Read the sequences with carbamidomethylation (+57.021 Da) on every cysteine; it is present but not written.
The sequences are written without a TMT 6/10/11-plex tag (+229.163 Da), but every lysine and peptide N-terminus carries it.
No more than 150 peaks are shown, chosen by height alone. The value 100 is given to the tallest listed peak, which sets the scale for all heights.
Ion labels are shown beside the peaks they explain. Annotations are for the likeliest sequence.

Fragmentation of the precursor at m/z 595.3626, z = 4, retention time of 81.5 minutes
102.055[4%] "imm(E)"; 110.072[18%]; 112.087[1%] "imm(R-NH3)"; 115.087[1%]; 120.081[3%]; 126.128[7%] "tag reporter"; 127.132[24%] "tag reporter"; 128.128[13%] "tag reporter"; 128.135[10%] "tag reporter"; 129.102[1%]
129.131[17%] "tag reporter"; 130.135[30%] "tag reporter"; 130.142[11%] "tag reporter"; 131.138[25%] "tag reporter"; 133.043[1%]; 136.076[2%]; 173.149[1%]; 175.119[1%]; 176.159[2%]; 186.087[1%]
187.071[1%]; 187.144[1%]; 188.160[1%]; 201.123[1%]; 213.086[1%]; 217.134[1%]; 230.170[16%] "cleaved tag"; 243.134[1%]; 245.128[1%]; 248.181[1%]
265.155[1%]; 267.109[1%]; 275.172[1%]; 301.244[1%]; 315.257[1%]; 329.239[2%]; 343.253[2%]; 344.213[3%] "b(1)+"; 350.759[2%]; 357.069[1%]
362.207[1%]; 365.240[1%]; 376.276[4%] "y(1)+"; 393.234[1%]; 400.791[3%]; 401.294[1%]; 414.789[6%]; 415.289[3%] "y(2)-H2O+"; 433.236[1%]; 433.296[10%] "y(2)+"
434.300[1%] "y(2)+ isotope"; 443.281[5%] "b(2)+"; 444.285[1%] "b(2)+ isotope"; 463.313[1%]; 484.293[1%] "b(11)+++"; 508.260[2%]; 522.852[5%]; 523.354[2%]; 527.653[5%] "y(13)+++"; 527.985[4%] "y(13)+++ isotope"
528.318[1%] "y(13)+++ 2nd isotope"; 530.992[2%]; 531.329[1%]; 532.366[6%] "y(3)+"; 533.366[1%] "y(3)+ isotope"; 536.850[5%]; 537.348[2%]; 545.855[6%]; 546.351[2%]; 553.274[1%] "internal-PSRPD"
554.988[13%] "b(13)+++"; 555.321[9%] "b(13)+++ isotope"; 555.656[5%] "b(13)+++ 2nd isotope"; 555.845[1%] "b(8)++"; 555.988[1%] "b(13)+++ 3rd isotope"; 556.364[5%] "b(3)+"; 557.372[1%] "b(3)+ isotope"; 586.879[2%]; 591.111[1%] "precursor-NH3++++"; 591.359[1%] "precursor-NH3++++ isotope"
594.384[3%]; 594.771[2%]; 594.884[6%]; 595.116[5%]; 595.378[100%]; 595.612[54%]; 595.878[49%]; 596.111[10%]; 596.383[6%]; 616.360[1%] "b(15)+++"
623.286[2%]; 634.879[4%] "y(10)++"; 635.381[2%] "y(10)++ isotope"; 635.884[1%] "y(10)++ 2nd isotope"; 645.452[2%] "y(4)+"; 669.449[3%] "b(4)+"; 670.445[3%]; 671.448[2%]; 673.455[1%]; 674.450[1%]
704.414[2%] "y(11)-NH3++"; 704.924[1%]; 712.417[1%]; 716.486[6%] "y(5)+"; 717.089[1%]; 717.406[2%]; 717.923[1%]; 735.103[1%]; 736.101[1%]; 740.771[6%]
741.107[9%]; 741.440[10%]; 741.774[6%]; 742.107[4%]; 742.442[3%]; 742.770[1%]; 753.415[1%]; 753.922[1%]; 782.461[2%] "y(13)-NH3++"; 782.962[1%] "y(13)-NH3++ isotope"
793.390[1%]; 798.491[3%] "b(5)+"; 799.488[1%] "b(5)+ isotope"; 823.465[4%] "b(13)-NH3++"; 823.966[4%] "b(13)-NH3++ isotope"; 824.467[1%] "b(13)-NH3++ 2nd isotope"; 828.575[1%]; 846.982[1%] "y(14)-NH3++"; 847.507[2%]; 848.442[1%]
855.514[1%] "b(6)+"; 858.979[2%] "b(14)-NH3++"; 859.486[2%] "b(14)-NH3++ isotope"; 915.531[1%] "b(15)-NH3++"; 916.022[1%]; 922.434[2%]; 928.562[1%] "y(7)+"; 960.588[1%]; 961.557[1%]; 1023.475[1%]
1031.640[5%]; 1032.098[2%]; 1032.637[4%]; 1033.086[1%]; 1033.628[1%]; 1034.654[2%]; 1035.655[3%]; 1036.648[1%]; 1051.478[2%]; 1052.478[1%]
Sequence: NVLLEGVRPSRPDALVGK
Match probability: 99%
Intensity explained: 41%
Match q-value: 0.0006
From protein: Complement C3 (C3, A0A8C0NYP3)
Protein's organism: Canis lupus
Observed mass: 2377.421 Da

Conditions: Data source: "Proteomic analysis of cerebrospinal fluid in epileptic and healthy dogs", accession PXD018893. Taxon: Canis lupus familiaris. Sample details: material: cerebrospinal fluid. Protease: trypsin. The mass spectrometer was Q Exactive Plus.